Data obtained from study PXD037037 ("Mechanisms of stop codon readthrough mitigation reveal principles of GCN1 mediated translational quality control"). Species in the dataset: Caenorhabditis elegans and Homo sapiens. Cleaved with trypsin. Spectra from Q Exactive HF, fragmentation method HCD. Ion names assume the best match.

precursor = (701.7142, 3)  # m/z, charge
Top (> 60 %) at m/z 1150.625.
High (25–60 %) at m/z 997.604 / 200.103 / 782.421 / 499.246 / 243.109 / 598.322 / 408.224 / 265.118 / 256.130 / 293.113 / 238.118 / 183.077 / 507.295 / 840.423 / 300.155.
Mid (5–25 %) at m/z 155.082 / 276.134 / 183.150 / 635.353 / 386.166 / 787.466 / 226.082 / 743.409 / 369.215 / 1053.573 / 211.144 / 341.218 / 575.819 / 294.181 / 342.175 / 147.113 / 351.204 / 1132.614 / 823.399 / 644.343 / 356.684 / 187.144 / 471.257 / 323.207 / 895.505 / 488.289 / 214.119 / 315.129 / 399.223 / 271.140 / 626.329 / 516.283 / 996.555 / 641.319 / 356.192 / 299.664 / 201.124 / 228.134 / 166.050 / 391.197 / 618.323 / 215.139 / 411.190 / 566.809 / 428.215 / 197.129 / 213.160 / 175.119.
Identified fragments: y1 +K = 147.11; y2 +F = 294.18; y3 +N = 408.22; y4 +V = 507.30; y5 +Q = 635.35; y6 +F = 782.42; y7 +I = 895.51; y8 +T = 996.56; y9 +G = 1053.57; y10 +P = 1150.63; y10^2 = 575.82; b2 +AQ = 200.10; b3 +A = 271.14; b4 +D = 386.17; b5 +L = 499.25; b6 +V = 598.32; b8 +NQ = 840.42; y3-NH3 = 391.20; y5-NH3 = 618.32; y10-H2O = 1132.61; y10-H2O^2 = 566.81; b2-NH3 = 183.08; b8-NH3 = 823.40; a5 = 471.26; internal PG = 155.08; internal LP-CO = 183.15; internal TI-CO = 187.14; internal TI-H2O = 197.13; internal LP = 211.14; internal LV = 213.16; internal VN = 214.12; internal TI = 215.14; internal QV = 228.13; internal PGT-H2O = 238.12; internal NQ = 243.11; internal PGT = 256.13; internal FQ = 276.13; internal ADL = 300.16; internal QAD = 315.13; internal VNQ = 342.18; internal NQL = 356.19; internal LPGT = 369.22; internal ADLV = 399.22; internal QADL = 428.22; internal IFQV = 488.29; internal PGTIF = 516.28; internal PGTIFQ = 644.34
Leading candidate: AQADLVNQLPGTIFQVNFK (99%)
Mods: none
Molecular formula: C96H151N25O28
Calculated monoisotopic mass: 2102.1160 Da
Share of listed intensity explained: 77%
Cleavages seen: 16 of 18
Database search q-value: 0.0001